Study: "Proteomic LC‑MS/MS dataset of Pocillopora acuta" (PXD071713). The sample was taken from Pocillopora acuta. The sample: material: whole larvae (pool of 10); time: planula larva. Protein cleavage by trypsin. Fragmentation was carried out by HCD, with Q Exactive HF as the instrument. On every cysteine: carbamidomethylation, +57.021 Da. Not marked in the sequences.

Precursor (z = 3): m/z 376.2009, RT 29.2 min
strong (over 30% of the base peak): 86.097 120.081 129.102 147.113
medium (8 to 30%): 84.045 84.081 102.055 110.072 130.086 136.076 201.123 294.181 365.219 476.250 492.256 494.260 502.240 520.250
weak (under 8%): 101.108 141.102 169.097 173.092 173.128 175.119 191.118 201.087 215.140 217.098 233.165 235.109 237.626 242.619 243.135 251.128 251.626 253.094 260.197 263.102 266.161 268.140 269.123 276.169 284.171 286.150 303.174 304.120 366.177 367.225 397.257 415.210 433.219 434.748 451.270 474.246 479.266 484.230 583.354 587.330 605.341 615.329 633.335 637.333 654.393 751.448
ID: ERFSLEAFK - very high, 99%
Monoisotopic mass: 1125.5819 Da
Mass error: -0.9 ppm
Intensity explained: 80%
Backbone bonds with an ion: 7 of 8
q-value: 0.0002
Fragment assignments: 86.097 -> immonium L/I, 120.081 -> immonium F, 147.113 -> y1, 129.102 -> y1-H2O, 520.250 -> b4, 84.081 -> immonium K-NH3, 502.240 -> b4-H2O, 102.055 -> a1, 130.086 -> y1-NH3, 294.181 -> y2, 476.250 -> y4-H2O, 494.260 -> y4, 365.219 -> y3, 84.045 -> immonium E-H2O, 201.123 -> int SL, 492.256 -> a4, 633.335 -> b5, 605.341 -> a5, 201.087 -> int EA, 433.219 -> b3, 615.329 -> b5-H2O, 286.150 -> b2, 276.169 -> y2-H2O, 268.140 -> b2-H2O, 173.128 -> int SL-CO, 269.123 -> b2-NH3, 251.626 -> b4-H2O^2+, 215.140 -> int LE-CO, 235.109 -> int FS, 217.098 -> int FS-H2O, 101.108 -> immonium K, 415.210 -> b3-H2O, 173.092 -> int EA-CO, 243.135 -> int LE